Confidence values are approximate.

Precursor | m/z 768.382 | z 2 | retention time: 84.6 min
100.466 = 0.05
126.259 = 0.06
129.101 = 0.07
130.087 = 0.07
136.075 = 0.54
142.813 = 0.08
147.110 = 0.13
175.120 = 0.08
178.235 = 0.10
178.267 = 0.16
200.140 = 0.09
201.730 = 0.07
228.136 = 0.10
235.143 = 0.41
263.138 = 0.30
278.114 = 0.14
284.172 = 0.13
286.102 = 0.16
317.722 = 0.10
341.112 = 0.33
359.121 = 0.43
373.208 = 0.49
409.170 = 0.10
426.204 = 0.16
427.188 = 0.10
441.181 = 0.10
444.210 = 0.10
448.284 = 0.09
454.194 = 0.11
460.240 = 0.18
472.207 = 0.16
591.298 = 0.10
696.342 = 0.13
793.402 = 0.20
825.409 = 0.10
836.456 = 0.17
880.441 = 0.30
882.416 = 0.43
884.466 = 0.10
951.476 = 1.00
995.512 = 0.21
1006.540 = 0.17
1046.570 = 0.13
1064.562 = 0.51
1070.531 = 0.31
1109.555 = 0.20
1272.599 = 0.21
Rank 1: EDNLIASGYLSPEK
Reliability: very high
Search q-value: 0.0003
Order not shown by the fragments: E1-N3, G8-L10, P12-E13
Annotated peaks:
| m/z | ion |
|---|---|
| 951.476 | y9 |
| 136.075 | Imm-Y |
| 1064.562 | y10 |
| 373.208 | y3 |
| 359.121 | b3 |
| 341.112 | b3-H2O |
| 880.441 | y8 |
| 793.402 | y7 |
| 460.240 | y4 |
| 472.207 | b4 |
| 147.110 | y1 |
| 454.194 | b4-H2O |
| 444.210 | a4 |
| 228.136 | int NL |
| 200.140 | int NL-CO |
| 129.101 | y1-H2O |
| 130.087 | y1-NH3 |

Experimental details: Experimental condition: organism: Saccharomyces cerevisiae. Enzyme used for proteolysis: trypsin. MS/MS fragmentation: HCD.